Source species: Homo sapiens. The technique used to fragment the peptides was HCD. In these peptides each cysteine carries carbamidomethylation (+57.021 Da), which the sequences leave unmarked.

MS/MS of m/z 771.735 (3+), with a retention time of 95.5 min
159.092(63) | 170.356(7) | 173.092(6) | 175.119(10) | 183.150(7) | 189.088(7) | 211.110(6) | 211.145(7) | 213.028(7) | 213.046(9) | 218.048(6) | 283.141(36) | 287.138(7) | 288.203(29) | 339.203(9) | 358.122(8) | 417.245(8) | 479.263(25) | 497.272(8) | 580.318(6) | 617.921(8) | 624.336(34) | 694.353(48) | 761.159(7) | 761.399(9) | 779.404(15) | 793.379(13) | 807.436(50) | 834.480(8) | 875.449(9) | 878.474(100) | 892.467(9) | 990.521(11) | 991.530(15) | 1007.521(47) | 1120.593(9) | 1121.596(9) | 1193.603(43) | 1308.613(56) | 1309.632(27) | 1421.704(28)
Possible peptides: {"QGTPLPANILDWQ(deam)ALNYEIR": "near certain"}
Modifications: deamidation on Q13 | Chemical formula: C105H161N27O32 | Organism: Homo sapiens | Measured neutral mass: 2312.183 Da
Labelled peaks:
159.092(63) Imm-W | 170.356(7) unknown | 173.092(6) unknown | 175.119(10) y1 | 183.150(7) int PL-CO | 189.088(7) unknown | 211.110(6) unknown | 211.145(7) int PL | 213.028(7) unknown | 213.046(9) unknown | 218.048(6) unknown | 283.141(36) int PAN | 287.138(7) b3 | 288.203(29) y2 | 339.203(9) unknown | 358.122(8) unknown | 417.245(8) y3 | 479.263(25) b5-H2O | 497.272(8) b5 | 580.318(6) unknown | 617.921(8) unknown | 624.336(34) int PANILD | 694.353(48) y5 | 761.159(7) unknown | 761.399(9) b8-H2O | 779.404(15) b8 | 793.379(13) unknown | 807.436(50) y6 | 834.480(8) unknown | 875.449(9) unknown | 878.474(100) y7 | 892.467(9) unknown | 990.521(11) unknown | 991.530(15) unknown | 1007.521(47) y8 | 1120.593(9) b11 | 1121.596(9) b11 isotope | 1193.603(43) y9 | 1308.613(56) y10 | 1309.632(27) unknown | 1421.704(28) y11